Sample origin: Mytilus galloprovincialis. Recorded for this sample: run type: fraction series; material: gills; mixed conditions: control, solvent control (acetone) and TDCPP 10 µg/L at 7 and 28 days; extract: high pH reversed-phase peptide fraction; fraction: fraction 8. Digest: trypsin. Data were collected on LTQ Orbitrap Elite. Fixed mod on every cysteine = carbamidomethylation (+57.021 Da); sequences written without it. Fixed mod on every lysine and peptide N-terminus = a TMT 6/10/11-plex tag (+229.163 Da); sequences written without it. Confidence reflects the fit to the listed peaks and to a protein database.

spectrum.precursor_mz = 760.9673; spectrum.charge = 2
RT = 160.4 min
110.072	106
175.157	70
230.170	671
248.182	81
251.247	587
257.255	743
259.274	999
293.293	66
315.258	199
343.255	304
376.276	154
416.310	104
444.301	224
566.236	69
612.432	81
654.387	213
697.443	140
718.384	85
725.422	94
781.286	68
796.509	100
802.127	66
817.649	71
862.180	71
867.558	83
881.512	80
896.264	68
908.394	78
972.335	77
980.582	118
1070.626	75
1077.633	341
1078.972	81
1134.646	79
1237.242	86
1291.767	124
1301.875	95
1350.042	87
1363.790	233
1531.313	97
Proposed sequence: LTPVGVAFMK
Match confidence: 99%
Other possibilities: none close
Mods: only the fixed ones | Theoretical neutral mass: 1519.9202 Da | Error: -0.1 ppm | Intensity explained: 39% | Bonds covered: 8 of 9 | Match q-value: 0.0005 | Protein match: Poly [ADP-ribose] polymerase (MGAL_10B032600, A0A8B6CYA7) | Location: 307-316 | Species: Mytilus galloprovincialis | Measured neutral mass: 1519.920 Da
Peaks accounted for:
- whole tag, 230.170
- a1, 315.258
- b1, 343.255
- y1, 376.276
- a2, 416.310
- b2, 444.301
- y3, 654.387
- b5, 697.443
- y4, 725.422
- b6, 796.509
- b7, 867.558
- y6, 881.512
- y7, 980.582
- y8, 1077.633